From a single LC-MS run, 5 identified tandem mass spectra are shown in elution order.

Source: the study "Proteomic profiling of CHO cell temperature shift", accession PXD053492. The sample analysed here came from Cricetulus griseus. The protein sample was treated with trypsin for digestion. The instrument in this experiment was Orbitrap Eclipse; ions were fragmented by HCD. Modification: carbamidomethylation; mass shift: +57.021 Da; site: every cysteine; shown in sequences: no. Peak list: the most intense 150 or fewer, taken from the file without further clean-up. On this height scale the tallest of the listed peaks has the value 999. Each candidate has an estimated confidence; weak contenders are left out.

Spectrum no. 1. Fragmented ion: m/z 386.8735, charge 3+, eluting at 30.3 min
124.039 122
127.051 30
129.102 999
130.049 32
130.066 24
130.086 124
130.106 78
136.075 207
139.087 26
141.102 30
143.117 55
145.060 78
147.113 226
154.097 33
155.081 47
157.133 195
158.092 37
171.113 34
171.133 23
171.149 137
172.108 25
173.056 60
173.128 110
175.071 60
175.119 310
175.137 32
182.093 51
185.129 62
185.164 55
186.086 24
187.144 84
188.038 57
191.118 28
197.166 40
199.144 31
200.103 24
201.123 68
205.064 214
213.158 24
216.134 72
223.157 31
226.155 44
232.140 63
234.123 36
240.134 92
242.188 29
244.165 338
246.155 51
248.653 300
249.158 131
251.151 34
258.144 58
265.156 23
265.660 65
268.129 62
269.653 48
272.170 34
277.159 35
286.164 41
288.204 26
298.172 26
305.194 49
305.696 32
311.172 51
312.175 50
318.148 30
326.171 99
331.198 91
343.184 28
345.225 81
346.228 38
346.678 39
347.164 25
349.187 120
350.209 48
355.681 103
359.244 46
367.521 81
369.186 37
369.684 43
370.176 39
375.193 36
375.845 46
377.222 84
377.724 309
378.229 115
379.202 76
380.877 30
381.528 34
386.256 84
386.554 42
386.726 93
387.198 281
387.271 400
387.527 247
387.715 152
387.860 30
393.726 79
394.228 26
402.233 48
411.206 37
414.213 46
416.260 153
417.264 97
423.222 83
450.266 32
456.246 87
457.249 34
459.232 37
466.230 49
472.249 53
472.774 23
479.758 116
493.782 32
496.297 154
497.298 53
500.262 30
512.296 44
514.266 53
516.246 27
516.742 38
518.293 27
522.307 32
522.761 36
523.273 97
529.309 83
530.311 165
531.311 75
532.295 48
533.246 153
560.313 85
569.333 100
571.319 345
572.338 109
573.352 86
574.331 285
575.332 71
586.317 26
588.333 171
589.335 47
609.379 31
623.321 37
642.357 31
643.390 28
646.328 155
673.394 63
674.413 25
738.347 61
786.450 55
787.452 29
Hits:
#1 DGSLSKPEVAR | 0.90
Backbone bonds with an ion: 9 of 10 | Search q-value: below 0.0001 | Measured neutral mass: 1157.599 Da | Stretches of unproven order: D1-G2
Labelled peaks: 571.32 y5, 175.12 y1, 345.23 y3, 393.73 y7²⁺, 145.06 a2, 173.06 b2, 786.45 y7, 246.16 y2, 350.21 y6²⁺, 286.16 y5²⁺, 346.23 y3+i, 158.09 y1-NH3, 277.16 y5-H2O²⁺, 450.27 y8²⁺, 493.78 y9²⁺, 380.88 p-H2O³⁺, 787.45 y7+i, 343.18 b7²⁺, 394.23 y7²⁺+i

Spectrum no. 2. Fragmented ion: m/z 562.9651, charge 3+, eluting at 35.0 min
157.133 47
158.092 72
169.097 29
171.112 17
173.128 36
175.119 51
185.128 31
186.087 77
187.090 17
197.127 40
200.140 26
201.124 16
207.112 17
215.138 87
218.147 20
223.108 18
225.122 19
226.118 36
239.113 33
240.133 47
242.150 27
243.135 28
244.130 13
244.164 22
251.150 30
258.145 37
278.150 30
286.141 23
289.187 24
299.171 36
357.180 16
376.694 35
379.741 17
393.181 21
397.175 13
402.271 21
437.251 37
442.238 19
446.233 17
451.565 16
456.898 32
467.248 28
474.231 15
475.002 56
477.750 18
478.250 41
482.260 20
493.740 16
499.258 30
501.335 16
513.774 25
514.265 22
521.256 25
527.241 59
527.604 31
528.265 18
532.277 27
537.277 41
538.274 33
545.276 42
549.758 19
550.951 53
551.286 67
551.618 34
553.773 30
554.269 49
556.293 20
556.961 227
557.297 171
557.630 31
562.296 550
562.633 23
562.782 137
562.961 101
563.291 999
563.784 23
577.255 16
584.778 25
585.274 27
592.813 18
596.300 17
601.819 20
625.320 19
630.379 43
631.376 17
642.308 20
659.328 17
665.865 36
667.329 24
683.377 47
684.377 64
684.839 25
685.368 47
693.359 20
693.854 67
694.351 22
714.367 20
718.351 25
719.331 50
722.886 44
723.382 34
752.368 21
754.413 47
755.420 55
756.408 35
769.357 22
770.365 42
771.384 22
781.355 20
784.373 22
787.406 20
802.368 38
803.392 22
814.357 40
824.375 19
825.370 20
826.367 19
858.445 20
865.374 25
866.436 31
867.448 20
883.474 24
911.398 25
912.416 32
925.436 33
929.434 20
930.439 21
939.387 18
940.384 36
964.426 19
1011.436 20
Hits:
#1 ELNKEAEDKEILQK | 0.90
Backbone bonds with an ion: 7 of 13 | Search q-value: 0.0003 | Measured neutral mass: 1685.873 Da | Stretches of unproven order: E1-L2, E5-E7, I11-K14
Labelled peaks: 556.96 p-H2O³⁺, 557.30 p-H2O³⁺+i, 215.14 a2, 722.89 y12²⁺, 630.38 y5, 437.25 y7²⁺, 258.15 y2-NH3, 665.87 y11²⁺, 723.38 y12²⁺+i, 557.63 p-H2O³⁺+2i, 243.14 b2, 585.27 b10-NH3²⁺, 911.40 b8-H2O, 584.78 b10-H2O²⁺, 667.33 b6-H2O, 930.44 b8+i, 482.26 y12³⁺, 601.82 y10²⁺, 714.37 y12-NH3²⁺, 929.43 b8, 225.12 b2-H2O, 592.81 y10-H2O²⁺, 379.74 y6²⁺, 596.30 b5-H2O, 501.34 y4, 357.18 b3
Likely interfering peptide: NAIHTYTQAGSHLAAK, charge 3, m/z 561.62; its peaks: 186.09 b2, 289.19 y3, 299.17 b3, 402.27 y4, 537.28 b5

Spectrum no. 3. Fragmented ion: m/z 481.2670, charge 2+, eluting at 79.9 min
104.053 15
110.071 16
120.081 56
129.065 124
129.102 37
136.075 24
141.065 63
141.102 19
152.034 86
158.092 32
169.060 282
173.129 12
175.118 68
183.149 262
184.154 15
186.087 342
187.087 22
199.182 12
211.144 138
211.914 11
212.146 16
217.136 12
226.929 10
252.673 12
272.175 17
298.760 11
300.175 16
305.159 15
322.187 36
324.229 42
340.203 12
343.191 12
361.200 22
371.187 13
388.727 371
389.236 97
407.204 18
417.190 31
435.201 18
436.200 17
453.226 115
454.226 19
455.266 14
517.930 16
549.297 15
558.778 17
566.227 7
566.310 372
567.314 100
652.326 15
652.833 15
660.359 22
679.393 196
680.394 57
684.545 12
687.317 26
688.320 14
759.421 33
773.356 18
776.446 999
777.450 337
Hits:
#1 GQPLLMFR | 0.99
Backbone bonds with an ion: 6 of 7 | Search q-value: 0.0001 | Measured neutral mass: 960.519 Da | Stretches of unproven order: G1-Q2
Labelled peaks: 776.45 y6, 566.31 y4, 388.73 y6²⁺, 186.09 b2, 777.45 y6+i, 169.06 b2-NH3, 183.15 internal PL-CO, 679.39 y5, 211.14 internal PL, 453.23 y3, 567.31 y4+i, 175.12 y1, 680.39 y5+i, 120.08 immonium F, 324.23 internal PLL, 322.19 y2, 759.42 y6-NH3, 158.09 a2, 454.23 y3+i, 212.15 internal PL+i, 184.15 internal PL-CO+i, 305.16 y2-NH3, 104.05 immonium M, 455.27 internal PLLM, 340.20 y5²⁺

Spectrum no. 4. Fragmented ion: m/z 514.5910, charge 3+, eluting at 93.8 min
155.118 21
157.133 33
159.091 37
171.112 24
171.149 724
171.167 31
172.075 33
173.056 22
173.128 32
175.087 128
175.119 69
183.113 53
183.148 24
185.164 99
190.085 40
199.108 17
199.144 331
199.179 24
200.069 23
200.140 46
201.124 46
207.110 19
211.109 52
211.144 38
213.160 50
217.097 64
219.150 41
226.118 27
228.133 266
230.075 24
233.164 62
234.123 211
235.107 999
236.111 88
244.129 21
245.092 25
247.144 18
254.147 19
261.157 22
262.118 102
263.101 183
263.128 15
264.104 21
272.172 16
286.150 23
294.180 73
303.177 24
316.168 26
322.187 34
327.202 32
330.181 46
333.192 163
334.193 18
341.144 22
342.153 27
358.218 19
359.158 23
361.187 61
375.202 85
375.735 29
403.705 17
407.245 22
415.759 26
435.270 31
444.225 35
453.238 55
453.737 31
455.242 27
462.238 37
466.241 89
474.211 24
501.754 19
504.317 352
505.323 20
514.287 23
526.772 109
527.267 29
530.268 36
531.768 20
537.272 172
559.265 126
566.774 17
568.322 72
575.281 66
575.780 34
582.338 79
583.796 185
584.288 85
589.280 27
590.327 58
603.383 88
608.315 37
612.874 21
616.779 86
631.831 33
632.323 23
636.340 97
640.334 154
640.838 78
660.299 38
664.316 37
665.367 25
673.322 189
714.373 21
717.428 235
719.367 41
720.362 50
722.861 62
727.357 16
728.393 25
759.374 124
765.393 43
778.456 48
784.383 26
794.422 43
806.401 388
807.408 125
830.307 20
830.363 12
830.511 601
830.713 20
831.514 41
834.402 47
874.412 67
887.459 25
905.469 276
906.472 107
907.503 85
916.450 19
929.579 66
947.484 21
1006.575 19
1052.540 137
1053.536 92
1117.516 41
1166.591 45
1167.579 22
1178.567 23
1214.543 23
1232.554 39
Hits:
#1 DFINFVSEKEWK | 0.99
Backbone bonds with an ion: 9 of 11 | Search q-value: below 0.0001 | Measured neutral mass: 1540.751 Da | Stretches of unproven order: D1-F2, W11-K12
Labelled peaks: 235.11 a2, 806.40 y6, 905.47 y7, 583.80 y9²⁺, 263.10 b2, 333.19 y2, 640.33 y10²⁺, 1052.54 y8, 807.41 y6+i, 526.77 y8²⁺, 906.47 y7+i, 1053.54 y8+i, 236.11 a2+i, 375.20 internal FIN, 640.84 y10²⁺+i, 575.28 y9-NH3²⁺, 361.19 internal NFV, 590.33 y4, 453.24 y7²⁺, 1166.59 y9, 719.37 y5, 462.24 y3, 159.09 immonium W, 444.23 y3-H2O, 575.78 y9-NH3²⁺+i, 453.74 y7²⁺+i, 316.17 y2-NH3, 887.46 y7-H2O, 245.09 b2-H2O, 264.10 b2+i, 531.77 b9-H2O²⁺, 334.19 y2+i, 403.71 y6²⁺
Likely interfering peptide: VVINVPIFK, charge 2, m/z 514.83; its peaks: 199.14 b2, 294.18 y2, 504.32 y4, 603.38 y5, 717.43 y6, 830.51 y7, 929.58 y8

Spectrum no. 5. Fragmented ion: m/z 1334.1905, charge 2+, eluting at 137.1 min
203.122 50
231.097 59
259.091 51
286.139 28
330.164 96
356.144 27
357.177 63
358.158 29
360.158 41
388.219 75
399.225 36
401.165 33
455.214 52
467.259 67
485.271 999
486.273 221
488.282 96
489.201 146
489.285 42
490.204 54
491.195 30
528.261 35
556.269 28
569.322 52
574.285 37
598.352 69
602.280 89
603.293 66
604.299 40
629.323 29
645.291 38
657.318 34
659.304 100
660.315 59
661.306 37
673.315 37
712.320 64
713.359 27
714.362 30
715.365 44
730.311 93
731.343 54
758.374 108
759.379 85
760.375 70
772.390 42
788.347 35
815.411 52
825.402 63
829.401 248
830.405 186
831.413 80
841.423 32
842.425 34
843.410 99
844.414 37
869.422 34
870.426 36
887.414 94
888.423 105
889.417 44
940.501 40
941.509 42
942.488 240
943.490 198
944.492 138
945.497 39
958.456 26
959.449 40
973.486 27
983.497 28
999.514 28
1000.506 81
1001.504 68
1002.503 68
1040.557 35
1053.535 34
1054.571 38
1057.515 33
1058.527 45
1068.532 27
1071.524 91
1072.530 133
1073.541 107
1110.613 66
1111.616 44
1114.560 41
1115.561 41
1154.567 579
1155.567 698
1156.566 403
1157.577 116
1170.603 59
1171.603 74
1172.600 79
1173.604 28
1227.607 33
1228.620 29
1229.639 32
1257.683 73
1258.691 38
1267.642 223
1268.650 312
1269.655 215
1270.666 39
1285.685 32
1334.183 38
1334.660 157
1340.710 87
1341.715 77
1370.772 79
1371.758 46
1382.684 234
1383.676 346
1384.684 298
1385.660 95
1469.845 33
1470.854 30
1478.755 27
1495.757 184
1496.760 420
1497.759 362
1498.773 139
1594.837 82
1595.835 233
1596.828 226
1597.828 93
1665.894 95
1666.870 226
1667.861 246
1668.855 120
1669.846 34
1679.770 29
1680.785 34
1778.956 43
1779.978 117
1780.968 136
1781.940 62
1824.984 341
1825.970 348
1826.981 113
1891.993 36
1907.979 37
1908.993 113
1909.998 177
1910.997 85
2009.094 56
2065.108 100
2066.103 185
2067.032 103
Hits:
#1 TEVLDDGLPEEVLFGNLDLLPPSGK | 0.99
Backbone bonds with an ion: 12 of 24 | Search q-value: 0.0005 | Measured neutral mass: 2666.366 Da | Stretches of unproven order: T1-E2, L4-D6, P9-E11, G15-L19, P22-K25
Labelled peaks: 485.27 y5, 1824.98 y17, 486.27 y5+i, 843.41 b8, 330.16 b3, 730.31 b7, 1370.77 y13, 388.22 y4, 1257.68 y12, 598.35 y6, 467.26 y5-H2O, 1110.61 y11, 712.32 b7-H2O, 825.40 b8-H2O, 231.10 b2, 815.41 a8, 455.21 internal PEEV, 715.37 internal PEEVLF, 1111.62 y11+i, 1334.18 p²⁺, 1258.69 y12+i, 673.32 b6, 844.41 b8+i, 401.17 internal LDDG, 1469.85 y14, 1470.85 y14+i, 358.16 internal EEV, 286.14 internal DGL, 356.14 internal PEE
Likely interfering peptide: MVEEIGVELAVLDLPDLPEDELAR, charge 2, m/z 1333.18; its peaks: 360.16 b3, 488.28 y4, 489.20 b4, 659.30 b6, 758.37 b7, 829.40 y7, 887.41 b8, 942.49 y8, 1000.51 b9, 1057.52 y9, 1154.57 y10, 1170.60 b11, 1382.68 y12, 1495.76 y13, 1594.84 y14, 1778.96 y16